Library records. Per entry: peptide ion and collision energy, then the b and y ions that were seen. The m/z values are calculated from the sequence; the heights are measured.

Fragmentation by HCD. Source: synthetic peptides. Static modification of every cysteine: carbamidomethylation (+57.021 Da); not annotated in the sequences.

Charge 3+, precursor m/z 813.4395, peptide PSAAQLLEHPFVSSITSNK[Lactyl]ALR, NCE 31
175.119	22	y_1
256.129	1	b_3
288.203	100	y_2
327.166	1	b_4
359.240	1	y_3
455.225	1	b_5
559.356	1	y_4
568.309	1	b_6
596.311	1	b_11²⁺
645.846	1	b_12²⁺
673.399	1	y_5
681.393	1	b_7
689.362	1	b_13²⁺
760.431	1	y_6
810.436	1	b_8
814.941	1	y_14²⁺
861.479	2	y_7
936.005	1	y_16²⁺
940.481	1	b_18²⁺
947.495	1	b_9
974.563	1	y_8
992.547	1	y_17²⁺
1056.576	1	y_18²⁺
1061.595	1	y_9
1092.095	1	y_19²⁺
1127.613	1	y_20²⁺
1148.627	1	y_10
1171.129	1	y_21²⁺
1247.695	1	y_11
1394.764	1	y_12
1491.817	1	y_13
1628.875	1	y_14

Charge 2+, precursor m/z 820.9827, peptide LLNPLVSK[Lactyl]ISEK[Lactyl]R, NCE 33
175.119	24	y_1
227.175	42	b_2
341.218	16	b_3
375.235	10	y_2
438.271	6	b_4
504.278	5	y_3
591.310	32	y_4
650.877	19	y_10²⁺
704.394	27	y_5
904.510	21	y_6
991.542	100	y_7
1090.610	63	y_8
1203.694	12	y_9
1300.747	88	y_10
1414.790	16	y_11

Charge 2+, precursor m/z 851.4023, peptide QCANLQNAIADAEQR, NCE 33
175.119	37	y_1
289.096	25	b_2
303.178	39	y_2
360.134	14	b_3
432.220	13	y_3
474.177	10	b_4
503.257	81	y_4
587.261	12	b_5
618.284	27	y_5
689.321	94	y_6
802.405	58	y_7
873.442	48	y_8
900.399	4	b_8
987.485	100	y_9
1115.544	76	y_10
1228.628	32	y_11
1342.671	42	y_12
1413.708	36	y_13
1573.739	6	y_14

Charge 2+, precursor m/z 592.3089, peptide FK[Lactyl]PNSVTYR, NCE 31
175.119	17	y_1
338.182	1	y_2
348.192	14	b_2
370.190	1	y_6²⁺
418.717	6	y_7²⁺
439.230	2	y_3
445.245	1	b_3
518.775	4	y_8²⁺
538.298	2	y_4
559.287	1	b_4
625.330	5	y_5
739.373	4	y_6
745.388	1	b_6
836.426	100	y_7
846.436	1	b_7
1009.499	1	b_8
1036.542	1	y_8

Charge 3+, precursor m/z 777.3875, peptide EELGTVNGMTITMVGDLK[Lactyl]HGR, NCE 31
175.119	24	y_1
232.140	25	y_2
259.092	90	b_2
341.703	7	y_5²⁺
369.199	40	y_3
427.728	4	y_7²⁺
477.262	11	y_8²⁺
530.246	7	b_5
542.782	8	y_9²⁺
569.315	17	y_4
593.306	20	y_10²⁺
649.848	10	y_11²⁺
682.399	33	y_5
700.372	13	y_12²⁺
743.357	6	b_7
765.892	6	y_13²⁺
794.403	13	y_14²⁺
797.426	15	y_6
851.424	63	y_15²⁺
854.448	100	y_7
900.958	10	y_16²⁺
951.482	3	y_17²⁺
953.516	42	y_8
979.993	11	y_18²⁺
981.482	6	b_18²⁺
1032.467	1	b_10
1036.535	6	y_19²⁺
1050.011	1	b_19²⁺
1084.557	29	y_9
1185.604	61	y_10
1246.598	1	b_12
1298.688	14	y_11
1377.639	1	b_13
1399.736	15	y_12
1530.777	3	y_13
1587.798	5	y_14
1701.841	4	y_15

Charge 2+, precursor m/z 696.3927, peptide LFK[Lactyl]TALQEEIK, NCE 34
147.113	18	y_1
260.197	12	y_2
261.160	12	b_2
389.239	6	y_3
461.276	22	b_3
518.282	16	y_4
562.324	2	b_4
566.316	9	y_9²⁺
633.361	4	b_5
639.851	3	y_10²⁺
646.341	13	y_5
746.445	1	b_6
759.425	25	y_6
830.462	45	y_7
931.509	100	y_8
1131.626	51	y_9
1278.694	5	y_10

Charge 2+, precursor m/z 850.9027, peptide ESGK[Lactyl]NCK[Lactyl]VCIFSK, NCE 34
147.113	48	y_1
217.082	7	b_2
234.145	76	y_2
381.213	100	y_3
474.219	7	b_4
494.297	33	y_4
588.262	7	b_5
614.297	4	y_9²⁺
1227.586	44	y_9

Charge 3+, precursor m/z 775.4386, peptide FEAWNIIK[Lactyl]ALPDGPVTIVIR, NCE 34
175.119	9	y_1
277.118	9	b_2
288.203	2	y_2
348.155	7	b_3
387.271	3	y_3
500.355	4	y_4
533.816	13	y_10²⁺
537.785	3	b_8²⁺
590.358	2	y_11²⁺
601.403	9	y_5
648.278	4	b_5
700.472	3	y_6
761.362	14	b_6
797.524	11	y_7
854.546	54	y_8
874.446	9	b_7
969.573	14	y_9
1066.625	100	y_10
1074.562	2	b_8
1145.599	5	b_9
1179.710	4	y_11
1250.747	5	y_12

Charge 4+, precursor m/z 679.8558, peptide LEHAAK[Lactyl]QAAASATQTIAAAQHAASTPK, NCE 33
147.113	15	y_1
226.119	2	b_4²⁺
243.134	4	b_2
244.166	43	y_2
345.213	8	y_3
356.193	4	y_7²⁺
361.695	32	b_6²⁺
380.193	15	b_3
425.725	67	b_7²⁺
432.245	6	y_4
451.230	18	b_4
455.741	8	y_9²⁺
461.243	91	b_8²⁺
491.259	13	y_10²⁺
496.762	38	b_9²⁺
503.282	13	y_5
522.267	25	b_5
526.778	30	y_11²⁺
532.280	10	b_10²⁺
574.320	17	y_6
575.796	8	b_11²⁺
583.320	19	y_12²⁺
611.315	5	b_12²⁺
633.844	35	y_13²⁺
661.839	4	b_13²⁺
697.873	15	y_14²⁺
711.378	33	y_7
722.383	46	b_6
748.397	35	y_15²⁺
776.392	3	b_15²⁺
783.915	11	y_16²⁺
827.431	23	y_17²⁺
839.437	21	y_8
850.442	44	b_7
862.950	20	y_18²⁺
868.444	3	y_26³⁺
868.452	3	b_17²⁺
898.469	15	y_19²⁺
910.474	49	y_9
921.479	42	b_8
933.987	4	y_20²⁺
939.489	3	b_19²⁺
981.511	57	y_10
992.516	26	b_9
1052.548	100	y_11
1063.553	15	b_10
1133.593	3	y_23²⁺
1150.585	5	b_11
1165.632	34	y_12
1266.680	41	y_13
1394.739	7	y_14
1495.786	3	y_15

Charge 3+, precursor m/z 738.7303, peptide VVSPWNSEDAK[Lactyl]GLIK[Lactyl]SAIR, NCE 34
175.119	29	y_1
199.144	19	b_2
286.176	6	b_3
288.203	16	y_2
323.698	6	y_5²⁺
359.240	10	y_3
380.240	9	y_6²⁺
383.229	2	b_4
446.272	43	y_4
565.351	4	y_9²⁺
569.308	2	b_5
646.388	75	y_5
683.351	8	b_6
759.472	63	y_6
770.383	5	b_7
872.556	18	y_7
929.578	100	y_8
1014.453	3	b_9
1085.490	8	b_10
1129.694	13	y_9
1200.731	5	y_10
1315.758	4	y_11
1342.627	6	b_12
1444.801	3	y_12
1531.833	3	y_13
1645.875	3	y_14

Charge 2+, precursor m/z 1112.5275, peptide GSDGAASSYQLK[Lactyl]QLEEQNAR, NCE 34
175.119	35	y_1
246.156	10	y_2
260.088	12	b_3
317.109	8	b_4
360.199	19	y_3
388.146	17	b_5
459.183	10	b_6
488.258	44	y_4
617.300	48	y_5
746.343	49	y_6
859.427	62	y_7
987.485	74	y_8
1187.601	100	y_9
1300.686	60	y_10
1428.744	49	y_11
1591.807	35	y_12
1678.839	35	y_13
1765.871	21	y_14